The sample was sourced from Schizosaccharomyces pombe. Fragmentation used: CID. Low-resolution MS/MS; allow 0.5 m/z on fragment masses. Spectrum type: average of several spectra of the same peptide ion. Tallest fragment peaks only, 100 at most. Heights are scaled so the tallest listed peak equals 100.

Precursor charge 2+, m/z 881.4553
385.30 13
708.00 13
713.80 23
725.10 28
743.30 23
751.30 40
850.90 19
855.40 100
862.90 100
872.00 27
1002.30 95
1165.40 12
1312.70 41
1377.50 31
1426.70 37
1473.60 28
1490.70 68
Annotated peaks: 385.30 = y3 +LPR, 855.40 = y7, 1002.30 = y8 +F, 1165.40 = y9 +Y, 1312.70 = y10 +M(+15.99), 1426.70 = y11 +N, 713.80 = y11^2, 1377.50 = b11, 1490.70 = b12 +L, 743.30 = b6-NH3, 1473.60 = b12-NH3, 872.00 = p-H2O^2
Peptide call: TSFNM(+15.99)YFPIFLLPR
Est. probability: 0.99
Close rivals: none
Elemental formula: C86H124N18O20S; Backbone bonds with an ion: 7 of 13; Protein: Conserved oligomeric Golgi complex subunit 4 (cog4, O74990); Residues: 567-580; Species: Schizosaccharomyces pombe; Residues whose order the peaks leave open: T1-F3, P8-L11, P13-R14